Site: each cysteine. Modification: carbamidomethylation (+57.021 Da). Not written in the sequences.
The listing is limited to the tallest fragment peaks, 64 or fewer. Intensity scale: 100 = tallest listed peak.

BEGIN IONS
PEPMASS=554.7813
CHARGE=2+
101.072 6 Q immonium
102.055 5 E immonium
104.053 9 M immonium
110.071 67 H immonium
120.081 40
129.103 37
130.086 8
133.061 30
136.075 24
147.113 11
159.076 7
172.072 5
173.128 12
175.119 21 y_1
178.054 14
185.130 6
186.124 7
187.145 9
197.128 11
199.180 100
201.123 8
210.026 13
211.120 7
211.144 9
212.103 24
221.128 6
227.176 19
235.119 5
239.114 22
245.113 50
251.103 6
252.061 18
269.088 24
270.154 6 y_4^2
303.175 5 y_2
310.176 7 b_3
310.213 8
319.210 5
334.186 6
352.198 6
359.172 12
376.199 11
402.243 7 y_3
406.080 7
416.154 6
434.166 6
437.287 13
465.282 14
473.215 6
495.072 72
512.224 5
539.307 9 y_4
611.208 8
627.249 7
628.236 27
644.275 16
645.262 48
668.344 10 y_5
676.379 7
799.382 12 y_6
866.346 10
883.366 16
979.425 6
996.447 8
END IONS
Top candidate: [-17.0265]-QVVMEHVQR
P(correct): 90%
Mods: cyclisation to pyroglutamate on the N-terminus
Formula: C47H77N15O14S
Theoretical neutral mass: 1107.5495 Da
Mass error: -1.3 ppm
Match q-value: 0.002

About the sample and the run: Proteins were digested with trypsin. Data acquired on Orbitrap Fusion. These are deconvoluted peaks, so an ion of higher charge, the precursor included, can appear at its 1+ m/z.